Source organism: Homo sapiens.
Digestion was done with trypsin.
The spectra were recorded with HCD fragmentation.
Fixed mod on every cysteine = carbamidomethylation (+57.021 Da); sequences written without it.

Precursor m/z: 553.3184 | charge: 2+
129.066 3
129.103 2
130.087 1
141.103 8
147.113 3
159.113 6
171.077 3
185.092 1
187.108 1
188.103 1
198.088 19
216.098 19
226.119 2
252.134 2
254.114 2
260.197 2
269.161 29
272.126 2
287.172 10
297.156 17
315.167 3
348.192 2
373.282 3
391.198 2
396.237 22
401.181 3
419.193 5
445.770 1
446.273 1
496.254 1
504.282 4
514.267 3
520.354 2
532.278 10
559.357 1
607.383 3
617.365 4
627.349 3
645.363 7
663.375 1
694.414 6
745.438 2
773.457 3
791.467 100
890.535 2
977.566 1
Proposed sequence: AGSVPSSFLLK
Conf.: 0.99
Could also be: none
Modifications: none | Formula: C51H84N12O15 | Theoretical neutral mass: 1104.6179 Da | Precursor mass error: +3.9 ppm | Source protein: Growth/differentiation factor 5 (GDF5, P43026) | Location: 137-147 | Organism: Homo sapiens
Peak identities:
129.066 b2
129.103 y1-H2O
130.087 y1-NH3
147.113 y1
159.113 internal-SV-CO
185.092 internal-PS
187.108 internal-SV
188.103 a3
198.088 b3-H2O
216.098 b3
254.114 internal-PSS-H2O
260.197 y2
272.126 internal-PSS
287.172 a4
297.156 b4-H2O
315.167 b4
348.192 internal-SFL
373.282 y3
396.237 y7^2
419.193 internal-PSSF
445.770 y8^2
520.354 y4
532.278 internal-PSSFL
607.383 y5
645.363 internal-PSSFLL
694.414 y6
773.457 y7-H2O
791.467 y7
890.535 y8
977.566 y9